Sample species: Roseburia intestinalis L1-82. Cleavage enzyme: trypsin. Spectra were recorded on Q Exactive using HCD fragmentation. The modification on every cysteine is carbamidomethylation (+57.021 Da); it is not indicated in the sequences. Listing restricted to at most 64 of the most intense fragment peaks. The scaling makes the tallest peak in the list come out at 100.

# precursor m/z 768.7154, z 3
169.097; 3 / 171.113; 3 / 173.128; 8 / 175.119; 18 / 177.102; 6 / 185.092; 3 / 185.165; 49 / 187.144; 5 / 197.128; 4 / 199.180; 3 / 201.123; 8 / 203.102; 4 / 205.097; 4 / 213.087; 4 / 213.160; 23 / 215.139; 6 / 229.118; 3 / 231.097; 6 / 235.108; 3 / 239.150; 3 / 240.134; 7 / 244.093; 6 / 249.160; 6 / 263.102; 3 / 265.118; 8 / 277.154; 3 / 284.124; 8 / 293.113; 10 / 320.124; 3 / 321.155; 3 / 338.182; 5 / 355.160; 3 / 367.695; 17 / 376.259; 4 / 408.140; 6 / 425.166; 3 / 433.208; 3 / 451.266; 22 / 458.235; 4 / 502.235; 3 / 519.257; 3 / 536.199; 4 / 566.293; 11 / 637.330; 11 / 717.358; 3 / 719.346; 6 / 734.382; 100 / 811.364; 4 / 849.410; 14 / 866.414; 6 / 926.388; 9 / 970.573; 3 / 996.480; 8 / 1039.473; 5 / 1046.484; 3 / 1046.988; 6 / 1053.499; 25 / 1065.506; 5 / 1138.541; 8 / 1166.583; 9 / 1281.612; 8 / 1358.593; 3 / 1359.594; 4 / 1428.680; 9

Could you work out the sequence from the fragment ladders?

A precursor at m/z 768.7154 with charge 3+ means a neutral mass of 2303.124 Da.

Series: y; read from: C-terminus; start: water plus a proton (19.018):
y1 175.119: +156.101 = R
y2 338.182: +163.063 = Y
y3 451.266: +113.084 = L/I
y4 566.293: +115.027 = D
y5 637.330: +71.037 = A
y6 734.382: +97.052 = P
y7 849.410: +115.028 = D
y8 996.480: +147.070 = F
y9 1053.499: +57.019 = G
y10 1166.583: +113.084 = L/I
y11 1281.612: +115.029 = D
y12 1428.680: +147.068 = F
Between the last y ion and the whole peptide (MH+): 875.45 = residues not identified by this step

b ladder from the N-terminus, baseline proton = 1.007:
b2 213.160: +212.153 = a gap that could be L/I + V
b? 1138.541: +925.381 = residues not identified by this step

Between the cleavages of b 213.160 and y 1428.680, by the precursor mass: 663.30 = residues not identified by this step

What the steps support is (212.153 Da)(663.30 Da)FDLGFDPADLYR; they leave the rest open. Each L may be isoleucine.

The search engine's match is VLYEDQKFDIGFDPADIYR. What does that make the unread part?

VL accounts for the 212.153 gap (calc. 212.152).
YEDQK accounts for the 663.30 gap (calc. 663.286).
The peptide's calculated mass is 2303.111 Da.

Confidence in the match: 99%
Marked peaks: 169.097: internal-PA; 171.113: internal-IG; 175.119: y1; 177.102: internal-GF-CO; 185.092: internal-DP-CO; 185.165: a2; 201.123: internal-DI-CO; 205.097: internal-GF; 213.087: internal-DP; 213.160: b2; 229.118: internal-DI; 235.108: internal-FD-CO; 244.093: internal-DQ; 249.160: internal-LY-CO; 263.102: internal-FD; 265.118: internal-YE-CO; 277.154: internal-LY; 284.124: internal-DPA; 293.113: internal-YE; 320.124: internal-GFD; 321.155: y2-NH3; 338.182: y2; 367.695: y6++; 408.140: internal-YED; 433.208: internal-FDIG; 451.266: y3; 519.257: internal-DQKF; 536.199: internal-YEDQ; 566.293: y4; 637.330: y5; 717.358: y6-NH3; 734.382: y6; 849.410: y7; 996.480: y8; 1046.484: y17++; 1046.988: y17++ M+1; 1053.499: y9; 1065.506: b18++; 1138.541: b9; 1166.583: y10; 1281.612: y11; 1428.680: y12